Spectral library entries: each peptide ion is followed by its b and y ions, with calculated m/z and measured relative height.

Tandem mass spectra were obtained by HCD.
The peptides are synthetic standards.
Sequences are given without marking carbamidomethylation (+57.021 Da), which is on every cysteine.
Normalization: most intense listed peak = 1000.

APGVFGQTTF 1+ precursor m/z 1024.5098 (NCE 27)
peak 166.086 / 22 (y1)
peak 169.097 / 79 (b2)
peak 226.119 / 115 (b3)
peak 267.134 / 53 (y2)
peak 325.187 / 472 (b4)
peak 368.182 / 87 (y3)
peak 472.255 / 784 (b5)
peak 496.240 / 105 (y4)
peak 529.277 / 292 (b6)
peak 553.262 / 83 (y5)
peak 657.336 / 1000 (b7)
peak 700.330 / 457 (y6)
peak 758.383 / 515 (b8)
peak 799.398 / 55 (y7)
peak 856.420 / 119 (y8)
peak 859.431 / 356 (b9)
peak 953.473 / 565 (y9)

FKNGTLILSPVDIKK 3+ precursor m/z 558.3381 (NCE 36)
peak 147.113 / 181 (y1)
peak 274.645 / 24 (b5++)
peak 275.208 / 337 (y2)
peak 276.171 / 126 (b2)
peak 331.187 / 31 (b6++)
peak 350.224 / 471 (y6++)
peak 388.292 / 277 (y3)
peak 390.214 / 47 (b3)
peak 393.740 / 99 (y7++)
peak 447.235 / 15 (b4)
peak 503.319 / 353 (y4)
peak 548.283 / 89 (b5)
peak 602.387 / 207 (y5)
peak 643.361 / 195 (b12++)
peak 661.367 / 573 (b6)
peak 699.440 / 1000 (y6)
peak 774.451 / 463 (b7)
peak 786.472 / 779 (y7)
peak 887.535 / 60 (b8)
peak 899.556 / 428 (y8)
peak 1012.640 / 66 (y9)
peak 1125.724 / 28 (y10)

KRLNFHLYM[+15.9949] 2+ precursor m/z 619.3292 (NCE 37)
peak 166.053 / 1000 (y1)
peak 285.203 / 61 (b2)
peak 329.117 / 361 (y2)
peak 398.732 / 915 (b6++)
peak 455.275 / 404 (b7++)
peak 512.330 / 53 (b4)
peak 536.806 / 40 (b8++)
peak 579.260 / 36 (y4)
peak 659.399 / 151 (b5)
peak 796.458 / 483 (b6)
peak 909.542 / 158 (b7)

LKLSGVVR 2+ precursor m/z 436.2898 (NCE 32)
peak 175.119 / 80 (y1)
peak 242.186 / 119 (b2)
peak 274.187 / 10 (y2)
peak 355.270 / 59 (b3)
peak 373.256 / 8 (y3)
peak 379.748 / 157 (y7++)
peak 430.277 / 74 (y4)
peak 442.302 / 4 (b4)
peak 517.309 / 441 (y5)
peak 630.393 / 1000 (y6)
peak 758.488 / 55 (y7)

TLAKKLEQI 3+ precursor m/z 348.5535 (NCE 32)
peak 132.102 / 814 (y1)
peak 215.139 / 1000 (b2)
peak 286.176 / 93 (b3)
peak 328.229 / 333 (b6++)
peak 392.750 / 197 (b7++)
peak 415.261 / 76 (y7++)
peak 456.779 / 205 (b8++)
peak 542.366 / 133 (b5)
peak 630.382 / 145 (y5)
peak 655.450 / 100 (b6)
peak 758.477 / 108 (y6)

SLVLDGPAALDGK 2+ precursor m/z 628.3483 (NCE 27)
peak 147.113 / 10 (y1)
peak 201.123 / 976 (b2)
peak 204.134 / 78 (y2)
peak 300.192 / 802 (b3)
peak 319.161 / 111 (y3)
peak 336.190 / 7 (y7++)
peak 364.701 / 8 (y8++)
peak 413.276 / 85 (b4)
peak 422.214 / 4 (y9++)
peak 432.245 / 93 (y4)
peak 478.756 / 48 (y10++)
peak 503.282 / 63 (y5)
peak 528.290 / 171 (y11++)
peak 528.303 / 171 (b5)
peak 574.320 / 13 (y6)
peak 584.832 / 6 (y12++)
peak 585.324 / 15 (b6)
peak 671.372 / 232 (y7)
peak 728.394 / 625 (y8)
peak 824.451 / 19 (b9)
peak 843.421 / 1000 (y9)
peak 937.535 / 8 (b10)
peak 956.505 / 919 (y10)
peak 1052.562 / 10 (b11)
peak 1055.573 / 321 (y11)

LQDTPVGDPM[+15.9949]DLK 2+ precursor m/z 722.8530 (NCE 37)
peak 147.113 / 85 (y1)
peak 242.150 / 587 (b2)
peak 260.197 / 182 (y2)
peak 357.177 / 307 (b3)
peak 375.224 / 91 (y3)
peak 396.184 / 14 (y7++)
peak 458.225 / 61 (b4)
peak 494.244 / 51 (y9++)
peak 522.259 / 33 (y4)
peak 619.312 / 1000 (y5)
peak 654.346 / 7 (b6)
peak 734.339 / 28 (y6)
peak 791.360 / 183 (y7)
peak 890.429 / 71 (y8)
peak 987.482 / 306 (y9)
peak 1088.529 / 44 (y10)
peak 1203.556 / 54 (y11)